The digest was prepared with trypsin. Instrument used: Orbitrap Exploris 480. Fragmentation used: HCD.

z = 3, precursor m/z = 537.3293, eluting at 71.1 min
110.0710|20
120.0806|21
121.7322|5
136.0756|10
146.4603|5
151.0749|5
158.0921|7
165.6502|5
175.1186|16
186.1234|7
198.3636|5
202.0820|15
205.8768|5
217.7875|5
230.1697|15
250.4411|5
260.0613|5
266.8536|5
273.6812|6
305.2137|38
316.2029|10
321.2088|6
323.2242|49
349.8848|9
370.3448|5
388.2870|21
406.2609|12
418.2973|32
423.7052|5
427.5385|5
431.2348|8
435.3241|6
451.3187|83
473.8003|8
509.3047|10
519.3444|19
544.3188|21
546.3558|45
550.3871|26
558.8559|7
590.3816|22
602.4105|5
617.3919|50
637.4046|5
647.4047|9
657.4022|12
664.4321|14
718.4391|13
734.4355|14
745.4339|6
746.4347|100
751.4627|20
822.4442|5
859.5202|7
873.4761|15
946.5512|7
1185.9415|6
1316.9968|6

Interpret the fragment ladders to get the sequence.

The precursor at m/z 537.3293 with charge 3+ has a neutral mass of 1608.966 Da.

Here is the y series, read from the C-terminus and starting from water plus a proton (19.018):
y1 451.3187: +432.3009 = K(+304.21)
y2 550.3871: +99.0684 = V
y3 664.4321: +114.0450 = N
y4 751.4627: +87.0306 = S
Final y -> MH+: 858.51 = a stretch that the mass alone does not identify

Beginning at a proton (1.007), read the b ions from the N-terminus:
b1 418.2973: +417.2900 = L/I with the terminal +304.21
b2 546.3558: +128.0585 = Q
b3 617.3919: +71.0361 = A
b4 746.4347: +129.0428 = E
b5 859.5202: +113.0855 = L/I
b6 946.5512: +87.0310 = S
(MH+ - H2O) less the final b ion: 645.41 = a stretch that the mass alone does not identify

The matching peptide is (tmtpro)-LQAEISNVK(tmtpro); 1608.970 Da is its calculated mass. Telling L from I takes more than these masses.

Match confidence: 99%
Peak identities: y1 451.3187 | y2 550.3871 | y3 664.4321 | y4 751.4627 | b1 418.2973 | b2 546.3558 | b3 617.3919 | b4 746.4347 | b5 859.5202 | b6 946.5512 | y3-NH3 647.4047 | y4-NH3 734.4355 | a4 718.4391 | int. SN 202.0820 | cleaved tag 305.2137